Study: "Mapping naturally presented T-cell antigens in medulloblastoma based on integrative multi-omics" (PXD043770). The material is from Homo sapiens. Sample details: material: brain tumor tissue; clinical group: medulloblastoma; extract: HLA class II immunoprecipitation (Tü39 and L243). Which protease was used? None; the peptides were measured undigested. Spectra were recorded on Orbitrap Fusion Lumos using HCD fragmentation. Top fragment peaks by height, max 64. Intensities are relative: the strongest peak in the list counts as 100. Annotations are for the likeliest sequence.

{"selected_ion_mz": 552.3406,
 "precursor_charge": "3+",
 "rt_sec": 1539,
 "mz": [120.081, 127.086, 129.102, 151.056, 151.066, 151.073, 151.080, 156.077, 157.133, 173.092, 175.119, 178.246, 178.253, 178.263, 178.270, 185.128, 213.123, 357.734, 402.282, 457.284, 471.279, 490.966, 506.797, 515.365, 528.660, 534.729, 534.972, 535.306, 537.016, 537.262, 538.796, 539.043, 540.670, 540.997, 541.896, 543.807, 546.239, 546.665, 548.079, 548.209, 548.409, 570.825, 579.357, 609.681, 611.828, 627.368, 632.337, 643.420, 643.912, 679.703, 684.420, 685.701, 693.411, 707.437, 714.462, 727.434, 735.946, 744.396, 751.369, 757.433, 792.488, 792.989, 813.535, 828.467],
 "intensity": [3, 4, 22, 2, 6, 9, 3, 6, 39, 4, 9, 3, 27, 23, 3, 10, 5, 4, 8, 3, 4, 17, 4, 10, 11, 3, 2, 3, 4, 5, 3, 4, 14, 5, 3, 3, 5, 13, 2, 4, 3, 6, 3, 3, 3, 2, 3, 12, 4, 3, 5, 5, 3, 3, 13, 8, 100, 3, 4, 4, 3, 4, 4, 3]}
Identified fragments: y1+ = 175.119; y3+ = 402.282; y4+ = 515.365; y5+ = 643.420; y6+ = 714.462; y6++ = 357.734; y7+ = 813.535; y10++ = 579.357; y12++ = 707.437; y13++ = 735.946; y13+++ = 490.966; y14++ = 792.488; y14+++ = 528.660; b2+ = 185.128; b9++ = 471.279; b10++ = 506.797; b11++ = 570.825; b12++ = 627.368; y13-NH3++ = 727.434; a2+ = 157.133; prec-NH3+++ = 546.665; y14++ M+1 = 792.989
Match: AIGQKRSTVAQLVKR
How sure: 99%
Modified residues: none
Chemical formula: C71H131N25O20
Matched intensity: 55%
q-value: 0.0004
Source protein: ATP synthase F(1) complex subunit alpha, mitochondrial (ATP5F1A, P25705)
Residues: 248-262